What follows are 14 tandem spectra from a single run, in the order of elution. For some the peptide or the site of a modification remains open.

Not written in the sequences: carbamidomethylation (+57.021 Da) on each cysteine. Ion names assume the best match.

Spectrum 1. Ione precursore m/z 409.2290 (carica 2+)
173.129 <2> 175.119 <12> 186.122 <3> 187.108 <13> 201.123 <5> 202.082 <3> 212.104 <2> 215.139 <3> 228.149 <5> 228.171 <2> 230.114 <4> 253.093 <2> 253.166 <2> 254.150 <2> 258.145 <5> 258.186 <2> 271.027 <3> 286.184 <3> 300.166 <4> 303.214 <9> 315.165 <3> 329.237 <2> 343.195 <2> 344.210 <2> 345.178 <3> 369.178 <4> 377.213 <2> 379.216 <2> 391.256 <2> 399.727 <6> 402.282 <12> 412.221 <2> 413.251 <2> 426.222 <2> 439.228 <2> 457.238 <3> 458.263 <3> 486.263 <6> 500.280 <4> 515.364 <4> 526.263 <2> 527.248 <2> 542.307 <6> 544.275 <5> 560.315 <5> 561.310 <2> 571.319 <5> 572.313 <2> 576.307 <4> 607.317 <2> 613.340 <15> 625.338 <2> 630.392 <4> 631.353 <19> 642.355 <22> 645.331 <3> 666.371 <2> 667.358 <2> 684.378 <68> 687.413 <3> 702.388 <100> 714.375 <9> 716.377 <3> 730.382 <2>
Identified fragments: no assignments
Proposed peptide: unknown

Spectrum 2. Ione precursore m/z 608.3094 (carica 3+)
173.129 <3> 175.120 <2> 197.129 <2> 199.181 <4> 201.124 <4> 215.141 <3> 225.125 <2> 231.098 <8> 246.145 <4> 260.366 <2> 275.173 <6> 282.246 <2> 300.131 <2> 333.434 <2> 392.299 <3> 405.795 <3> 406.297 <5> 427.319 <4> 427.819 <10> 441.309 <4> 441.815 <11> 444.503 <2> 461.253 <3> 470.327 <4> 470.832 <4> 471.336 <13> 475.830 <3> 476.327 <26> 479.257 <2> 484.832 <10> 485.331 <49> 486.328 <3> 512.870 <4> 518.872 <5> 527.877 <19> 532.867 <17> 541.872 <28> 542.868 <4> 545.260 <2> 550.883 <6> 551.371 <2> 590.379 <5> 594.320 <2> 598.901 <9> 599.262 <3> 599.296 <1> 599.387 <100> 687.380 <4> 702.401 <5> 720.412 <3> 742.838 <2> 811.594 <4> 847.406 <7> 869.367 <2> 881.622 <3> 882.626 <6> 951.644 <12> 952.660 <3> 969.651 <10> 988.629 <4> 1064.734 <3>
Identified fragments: no assignments
Proposed peptide: none found

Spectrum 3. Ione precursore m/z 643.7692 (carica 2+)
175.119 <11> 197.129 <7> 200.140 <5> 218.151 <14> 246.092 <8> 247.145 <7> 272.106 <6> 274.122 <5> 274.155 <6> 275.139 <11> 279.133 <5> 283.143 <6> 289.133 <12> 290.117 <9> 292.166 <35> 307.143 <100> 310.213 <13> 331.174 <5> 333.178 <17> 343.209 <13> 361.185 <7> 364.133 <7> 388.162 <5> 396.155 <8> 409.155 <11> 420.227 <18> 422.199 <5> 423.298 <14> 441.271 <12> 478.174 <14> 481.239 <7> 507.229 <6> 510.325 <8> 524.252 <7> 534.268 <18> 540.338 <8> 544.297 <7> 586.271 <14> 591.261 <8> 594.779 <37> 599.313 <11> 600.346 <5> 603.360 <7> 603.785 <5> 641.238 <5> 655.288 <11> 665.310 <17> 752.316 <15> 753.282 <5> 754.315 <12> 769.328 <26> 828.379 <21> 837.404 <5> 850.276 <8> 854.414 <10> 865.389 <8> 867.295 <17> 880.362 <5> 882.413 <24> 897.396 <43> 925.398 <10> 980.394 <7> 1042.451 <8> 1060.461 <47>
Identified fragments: 307.143 y2 +CK, 420.227 y3 +I, 534.268 y4 +N, 665.310 y5 +M, 828.379 y6 +Y, 292.166 b2 +KY, 980.394 b7, 289.133 y2-H2O, 290.117 y2-NH3, 897.396 y7-H3PO4, 1060.461 y8-H3PO4, 274.155 b2-H2O, 275.139 b2-NH3, 361.185 b3-H3PO4, 524.252 b4-H3PO4, 655.288 b5-H3PO4, 769.328 b6-H3PO4, 850.276 b6-NH3, 882.413 b7-H3PO4, 1042.451 b8-H3PO4, 594.779 prec-H3PO4 2+, 246.092 internal-MN, 274.122 internal-IC, 388.162 internal-NIC, 409.155 internal-YMN
Proposed peptide: KYS(ph)YMNICK
Confidence: very high, 99%
Runners-up: nothing close
Mods: phosphorylation on S3
Matched intensity: 59%
Order not fixed by the main ion series: K1-Y2, C8-K9

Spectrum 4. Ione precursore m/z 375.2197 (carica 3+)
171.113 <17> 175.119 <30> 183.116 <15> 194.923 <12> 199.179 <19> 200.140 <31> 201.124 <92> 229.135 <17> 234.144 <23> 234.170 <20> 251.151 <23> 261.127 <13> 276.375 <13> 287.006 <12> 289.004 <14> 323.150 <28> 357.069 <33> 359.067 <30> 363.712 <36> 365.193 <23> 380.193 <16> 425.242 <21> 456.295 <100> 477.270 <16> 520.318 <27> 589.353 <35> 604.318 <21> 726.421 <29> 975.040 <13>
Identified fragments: 234.144 y2 +SK, 589.353 y5 +IEI, 726.421 y6 +H, 363.712 y6 2+, 477.270 y8 2+ +NL, 171.113 b2 +AV
Proposed peptide: AVNLHIEISK
Confidence: moderate, 80%
Runners-up: nothing close

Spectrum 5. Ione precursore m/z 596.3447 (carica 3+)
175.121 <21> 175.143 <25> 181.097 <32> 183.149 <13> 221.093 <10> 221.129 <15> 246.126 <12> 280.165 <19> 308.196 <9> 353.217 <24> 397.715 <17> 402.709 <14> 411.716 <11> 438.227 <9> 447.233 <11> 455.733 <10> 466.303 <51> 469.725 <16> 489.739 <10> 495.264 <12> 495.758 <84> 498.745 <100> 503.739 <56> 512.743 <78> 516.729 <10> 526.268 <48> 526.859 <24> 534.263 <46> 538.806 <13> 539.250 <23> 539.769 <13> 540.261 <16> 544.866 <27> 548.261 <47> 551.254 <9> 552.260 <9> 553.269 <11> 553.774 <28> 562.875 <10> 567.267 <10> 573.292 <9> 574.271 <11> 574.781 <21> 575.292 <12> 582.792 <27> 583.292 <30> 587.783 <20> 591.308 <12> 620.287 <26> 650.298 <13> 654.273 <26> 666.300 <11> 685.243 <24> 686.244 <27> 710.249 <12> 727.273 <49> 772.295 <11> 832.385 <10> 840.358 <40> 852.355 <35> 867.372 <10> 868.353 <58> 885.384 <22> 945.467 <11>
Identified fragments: no assignments
Proposed peptide: no confident match

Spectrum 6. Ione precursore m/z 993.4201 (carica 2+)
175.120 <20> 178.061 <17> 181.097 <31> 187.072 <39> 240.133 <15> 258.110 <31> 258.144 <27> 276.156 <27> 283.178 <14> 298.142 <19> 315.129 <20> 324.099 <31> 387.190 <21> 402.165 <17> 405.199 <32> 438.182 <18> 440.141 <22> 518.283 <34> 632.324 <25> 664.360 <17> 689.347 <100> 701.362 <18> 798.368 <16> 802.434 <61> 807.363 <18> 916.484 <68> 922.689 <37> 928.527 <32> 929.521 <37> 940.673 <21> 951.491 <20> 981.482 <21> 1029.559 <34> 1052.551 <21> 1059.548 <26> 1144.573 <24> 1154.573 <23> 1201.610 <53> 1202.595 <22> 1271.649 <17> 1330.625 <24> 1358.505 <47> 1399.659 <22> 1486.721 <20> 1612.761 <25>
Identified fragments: 276.156 y2 +EK, 405.199 y3 +E, 518.283 y4 +L, 632.324 y5 +N, 689.347 y6 +G, 802.434 y7 +L, 916.484 y8 +N, 1029.559 y9 +L, 1144.573 y10 +D, 1201.610 y11 +G, 187.072 b2 +DA, 258.110 b3 +A, 315.129 b4 +G, 402.165 b5 +S, 258.144 y2-H2O, 387.190 y3-H2O, 1399.659 y13-H3PO4, 1486.721 y14-H3PO4
Proposed peptide: DAAGSSS(ph)EGDLNLGNLEEK
Confidence: moderate, 75%
Runners-up: DAAGSS(ph)SEGDLNLGNLEEK, very low, 25%
Same sequence; the site is what is uncertain.

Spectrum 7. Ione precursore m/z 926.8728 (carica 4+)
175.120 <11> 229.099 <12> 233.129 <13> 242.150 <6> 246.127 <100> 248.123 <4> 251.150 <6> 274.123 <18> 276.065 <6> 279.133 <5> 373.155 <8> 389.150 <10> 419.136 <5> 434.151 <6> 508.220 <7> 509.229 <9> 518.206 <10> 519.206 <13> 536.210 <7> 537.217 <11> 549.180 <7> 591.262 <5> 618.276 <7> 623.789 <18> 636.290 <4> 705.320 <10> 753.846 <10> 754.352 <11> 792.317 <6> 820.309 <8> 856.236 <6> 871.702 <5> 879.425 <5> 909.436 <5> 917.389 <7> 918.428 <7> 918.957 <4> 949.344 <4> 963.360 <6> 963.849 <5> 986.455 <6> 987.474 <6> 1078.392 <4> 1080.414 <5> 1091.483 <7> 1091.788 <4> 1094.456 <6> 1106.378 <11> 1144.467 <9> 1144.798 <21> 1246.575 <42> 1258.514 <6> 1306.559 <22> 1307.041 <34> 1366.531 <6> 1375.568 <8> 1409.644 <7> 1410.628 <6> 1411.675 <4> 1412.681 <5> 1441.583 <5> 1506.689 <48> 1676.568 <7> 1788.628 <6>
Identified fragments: 175.120 y1 +R, 986.455 y7, 1246.575 y9 +PY, 623.789 y9 2+, 1409.644 y10 +Y, 705.320 y10 2+, 1506.689 y11 +P, 753.846 y11 2+, 1144.467 y25 3+, 274.123 b2 +CL, 434.151 b3 +C, 549.180 b4 +D, 820.309 b18 3+, 246.127 a2, 251.150 internal-LH, 276.065 internal-CD, 389.150 internal-LCD, 754.352 y11 2+ isotope, 1144.798 y25 3+ isotope
Proposed peptide: CLCDLYMHPYCCCDLHPYPYCLCYSKR
Confidence: high, 90%
Runners-up: nothing close
Mods: only the fixed ones
Matched intensity: 51%
Order not fixed by the main ion series: C1-L2, L5-H16, P19-Y20, C21-K26

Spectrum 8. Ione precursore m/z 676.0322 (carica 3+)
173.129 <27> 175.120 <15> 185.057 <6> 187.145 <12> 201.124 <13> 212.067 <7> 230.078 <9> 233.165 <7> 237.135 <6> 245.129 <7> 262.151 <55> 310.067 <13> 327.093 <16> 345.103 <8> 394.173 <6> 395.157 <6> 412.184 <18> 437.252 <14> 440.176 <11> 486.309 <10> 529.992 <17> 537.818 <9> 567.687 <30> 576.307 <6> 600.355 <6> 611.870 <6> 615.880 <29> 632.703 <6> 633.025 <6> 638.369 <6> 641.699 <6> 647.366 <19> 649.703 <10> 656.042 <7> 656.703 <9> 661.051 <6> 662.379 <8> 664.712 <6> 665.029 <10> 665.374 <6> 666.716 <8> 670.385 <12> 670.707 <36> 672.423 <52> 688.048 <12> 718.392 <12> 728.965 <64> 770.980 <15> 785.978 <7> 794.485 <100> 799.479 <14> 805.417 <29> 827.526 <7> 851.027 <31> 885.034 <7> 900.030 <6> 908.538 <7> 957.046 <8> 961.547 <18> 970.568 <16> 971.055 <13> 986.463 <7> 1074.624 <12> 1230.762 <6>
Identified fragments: no assignments
Proposed peptide: no peptide assigned

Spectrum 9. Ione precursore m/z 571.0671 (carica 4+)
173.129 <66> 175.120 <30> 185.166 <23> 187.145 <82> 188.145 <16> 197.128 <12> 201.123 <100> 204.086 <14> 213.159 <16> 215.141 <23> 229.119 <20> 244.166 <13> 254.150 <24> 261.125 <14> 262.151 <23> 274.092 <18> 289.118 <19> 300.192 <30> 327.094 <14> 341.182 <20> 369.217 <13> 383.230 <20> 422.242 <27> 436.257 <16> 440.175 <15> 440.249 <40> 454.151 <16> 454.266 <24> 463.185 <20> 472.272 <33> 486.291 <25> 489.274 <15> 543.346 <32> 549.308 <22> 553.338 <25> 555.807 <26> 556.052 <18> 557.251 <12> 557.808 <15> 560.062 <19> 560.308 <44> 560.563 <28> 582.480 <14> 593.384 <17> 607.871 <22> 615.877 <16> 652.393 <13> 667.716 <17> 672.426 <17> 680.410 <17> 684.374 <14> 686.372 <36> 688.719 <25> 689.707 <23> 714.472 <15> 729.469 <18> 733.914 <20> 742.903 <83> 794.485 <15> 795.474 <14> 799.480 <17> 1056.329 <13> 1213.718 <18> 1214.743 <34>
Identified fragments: no assignments
Proposed peptide: unknown

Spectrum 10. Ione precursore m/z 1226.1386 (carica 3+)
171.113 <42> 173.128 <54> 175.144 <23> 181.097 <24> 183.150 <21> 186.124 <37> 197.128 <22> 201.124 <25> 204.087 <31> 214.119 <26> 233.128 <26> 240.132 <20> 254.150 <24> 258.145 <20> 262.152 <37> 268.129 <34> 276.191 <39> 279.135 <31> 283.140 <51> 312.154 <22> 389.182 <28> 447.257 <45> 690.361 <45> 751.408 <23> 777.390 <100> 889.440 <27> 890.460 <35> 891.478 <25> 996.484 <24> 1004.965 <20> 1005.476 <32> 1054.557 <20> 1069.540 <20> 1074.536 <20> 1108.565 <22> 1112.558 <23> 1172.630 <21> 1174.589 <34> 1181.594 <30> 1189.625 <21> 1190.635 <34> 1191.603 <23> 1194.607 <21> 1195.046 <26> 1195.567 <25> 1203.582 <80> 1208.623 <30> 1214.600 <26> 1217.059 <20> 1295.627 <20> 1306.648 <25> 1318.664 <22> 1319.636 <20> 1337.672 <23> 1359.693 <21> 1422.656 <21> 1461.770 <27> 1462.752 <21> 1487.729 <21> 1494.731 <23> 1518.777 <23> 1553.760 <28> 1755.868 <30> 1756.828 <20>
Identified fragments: no assignments
Proposed peptide: no reliable match

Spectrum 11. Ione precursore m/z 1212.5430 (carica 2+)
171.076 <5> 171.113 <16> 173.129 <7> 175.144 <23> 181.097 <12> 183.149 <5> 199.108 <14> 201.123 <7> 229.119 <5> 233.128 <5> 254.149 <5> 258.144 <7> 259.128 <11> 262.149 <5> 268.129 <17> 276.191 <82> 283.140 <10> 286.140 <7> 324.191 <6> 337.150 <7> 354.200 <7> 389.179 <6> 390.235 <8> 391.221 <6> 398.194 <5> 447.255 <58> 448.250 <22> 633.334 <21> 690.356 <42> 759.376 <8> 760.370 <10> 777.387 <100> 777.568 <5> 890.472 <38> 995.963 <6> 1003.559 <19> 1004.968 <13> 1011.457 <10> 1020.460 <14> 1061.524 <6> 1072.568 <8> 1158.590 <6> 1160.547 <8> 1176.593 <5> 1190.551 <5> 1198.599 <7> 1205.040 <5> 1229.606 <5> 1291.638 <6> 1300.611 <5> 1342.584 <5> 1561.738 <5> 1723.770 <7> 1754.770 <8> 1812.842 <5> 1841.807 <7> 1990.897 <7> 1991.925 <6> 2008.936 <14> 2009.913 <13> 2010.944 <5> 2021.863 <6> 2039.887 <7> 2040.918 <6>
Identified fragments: no assignments
Proposed peptide: none found

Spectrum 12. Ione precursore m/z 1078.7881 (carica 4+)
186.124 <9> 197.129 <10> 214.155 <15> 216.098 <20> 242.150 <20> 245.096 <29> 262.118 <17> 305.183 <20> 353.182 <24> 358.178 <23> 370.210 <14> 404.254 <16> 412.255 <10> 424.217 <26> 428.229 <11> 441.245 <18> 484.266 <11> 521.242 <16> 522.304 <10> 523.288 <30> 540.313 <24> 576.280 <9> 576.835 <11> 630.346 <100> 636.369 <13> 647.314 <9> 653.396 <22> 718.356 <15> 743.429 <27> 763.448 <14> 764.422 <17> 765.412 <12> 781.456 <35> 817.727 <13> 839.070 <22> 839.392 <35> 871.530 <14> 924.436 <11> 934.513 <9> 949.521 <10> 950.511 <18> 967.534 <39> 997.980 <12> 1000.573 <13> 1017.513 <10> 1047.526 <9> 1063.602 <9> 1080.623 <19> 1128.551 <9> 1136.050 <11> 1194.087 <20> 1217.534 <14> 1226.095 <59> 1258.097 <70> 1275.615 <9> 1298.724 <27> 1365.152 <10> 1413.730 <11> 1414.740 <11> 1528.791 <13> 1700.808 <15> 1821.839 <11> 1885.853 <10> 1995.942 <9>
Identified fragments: 305.183 y3 +SAK, 404.254 y4 +V, 630.346 y6 +PE, 743.429 y7 +L, 871.530 y8 +K, 1000.573 y9 +E, 1298.724 y12 +GQL, 1528.791 y14 +DD, 1700.808 y16 +GD, 924.436 y17 2+ +M(ox), 997.980 y18 2+ +F, 1136.050 y20 2+ +LY, 1258.097 y22 2+ +PM(ox), 839.070 y22 3+, 242.150 b2 +QL, 370.210 b3 +Q, 441.245 b4 +A, 540.313 b5 +V, 653.396 b6 +L, 781.456 b7 +Q, 967.534 b8 +W, 1080.623 b9 +I, 1226.095 y22-CH4SO 2+, 1821.839 y32-NH3 2+, 353.182 b3-NH3, 424.217 b4-NH3, 522.304 b5-H2O, 523.288 b5-NH3, 636.369 b6-NH3, 763.448 b7-H2O, 764.422 b7-NH3, 949.521 b8-H2O, 950.511 b8-NH3, 1063.602 b9-NH3, 1995.942 b35-NH3 2+, 214.155 a2, 197.129 internal-VP, 216.098 internal-SQ, 245.096 internal-PM(ox), 262.118 internal-FN, 358.178 internal-PM(ox)L, 412.255 internal-LQAV, 428.229 internal-LQW, 521.242 internal-PM(ox)LY
Proposed peptide: QLQAVLQWIAASQFNVPM(ox)LYFM(ox)GDDDGQLEKLPEVSAK
Confidence: very high, 99%
Runners-up: nothing close
Mods: oxidation on M18 and oxidation on M22
Matched intensity: 80%
Order not fixed by the main ion series: Q1-L2, A10-V16, P17-M18, L19-Y20, G23-D24, G27-L29, P33-E34, S36-K38

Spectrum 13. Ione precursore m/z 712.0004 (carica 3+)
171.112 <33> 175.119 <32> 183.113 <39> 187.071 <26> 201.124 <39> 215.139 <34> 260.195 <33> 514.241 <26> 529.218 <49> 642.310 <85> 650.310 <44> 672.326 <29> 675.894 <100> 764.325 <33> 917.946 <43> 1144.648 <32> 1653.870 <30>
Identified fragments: no assignments
Proposed peptide: not identified

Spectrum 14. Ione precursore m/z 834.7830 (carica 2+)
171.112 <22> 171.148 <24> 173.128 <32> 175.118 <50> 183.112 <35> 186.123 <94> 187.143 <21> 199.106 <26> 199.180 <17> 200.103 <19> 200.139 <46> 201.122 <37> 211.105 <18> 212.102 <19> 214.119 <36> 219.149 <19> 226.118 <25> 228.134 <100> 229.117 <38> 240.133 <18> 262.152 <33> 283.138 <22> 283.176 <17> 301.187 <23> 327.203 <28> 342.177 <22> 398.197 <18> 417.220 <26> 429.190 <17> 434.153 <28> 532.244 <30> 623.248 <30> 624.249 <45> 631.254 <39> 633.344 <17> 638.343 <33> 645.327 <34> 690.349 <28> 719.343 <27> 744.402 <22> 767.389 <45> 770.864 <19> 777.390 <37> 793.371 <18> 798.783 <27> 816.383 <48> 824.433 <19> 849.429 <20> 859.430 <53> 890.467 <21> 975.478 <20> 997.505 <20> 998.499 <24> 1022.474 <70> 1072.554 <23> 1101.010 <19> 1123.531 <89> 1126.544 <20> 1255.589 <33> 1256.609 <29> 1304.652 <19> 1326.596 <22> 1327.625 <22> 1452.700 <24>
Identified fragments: no assignments
Proposed peptide: none found

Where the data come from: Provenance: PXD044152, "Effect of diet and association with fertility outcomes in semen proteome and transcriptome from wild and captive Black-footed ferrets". The sample is from Mustela nigripes. Conditions of this sample: material: semen (pooled by diet group); method: C18 nanoLC 60 min, Orbitrap Exploris 480, data-dependent acquisition. Cleaved with trypsin.